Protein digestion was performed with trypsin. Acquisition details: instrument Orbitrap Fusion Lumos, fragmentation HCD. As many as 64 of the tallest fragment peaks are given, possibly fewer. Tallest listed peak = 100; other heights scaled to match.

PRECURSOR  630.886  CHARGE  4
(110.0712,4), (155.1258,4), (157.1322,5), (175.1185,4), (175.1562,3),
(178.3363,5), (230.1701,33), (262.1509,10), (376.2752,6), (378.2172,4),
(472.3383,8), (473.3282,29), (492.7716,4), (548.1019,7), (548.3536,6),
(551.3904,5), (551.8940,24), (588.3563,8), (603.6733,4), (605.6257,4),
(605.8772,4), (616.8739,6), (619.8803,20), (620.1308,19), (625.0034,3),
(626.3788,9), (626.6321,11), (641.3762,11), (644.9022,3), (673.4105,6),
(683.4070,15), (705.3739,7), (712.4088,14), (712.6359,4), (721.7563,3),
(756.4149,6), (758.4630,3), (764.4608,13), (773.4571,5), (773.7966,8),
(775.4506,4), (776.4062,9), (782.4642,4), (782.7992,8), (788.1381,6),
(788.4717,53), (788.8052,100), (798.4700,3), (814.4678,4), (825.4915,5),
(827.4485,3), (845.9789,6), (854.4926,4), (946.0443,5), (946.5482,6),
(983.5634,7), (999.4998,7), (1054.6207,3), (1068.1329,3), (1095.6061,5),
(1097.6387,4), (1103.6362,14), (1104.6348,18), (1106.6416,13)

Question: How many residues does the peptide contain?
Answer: 13 residues.

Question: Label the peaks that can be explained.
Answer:
mz,ion
230.17,whole tag
376.28,y1
472.34,y4 2+
473.33,y2
548.10,y10 4+
548.35,y10 4+ isotope
588.36,b6 2+
605.63,y12 4+
605.88,y12 4+ isotope
616.87,y6 2+
626.38,parent-H2O 4+
626.63,parent-NH3 4+
644.90,b7 2+
673.41,y7 2+
683.41,b11 3+
845.98,b10 2+

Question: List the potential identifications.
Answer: TTEK(tmt)K(tmt)ELC(cam)ELK(tmt)PK(tmt) (almost certain)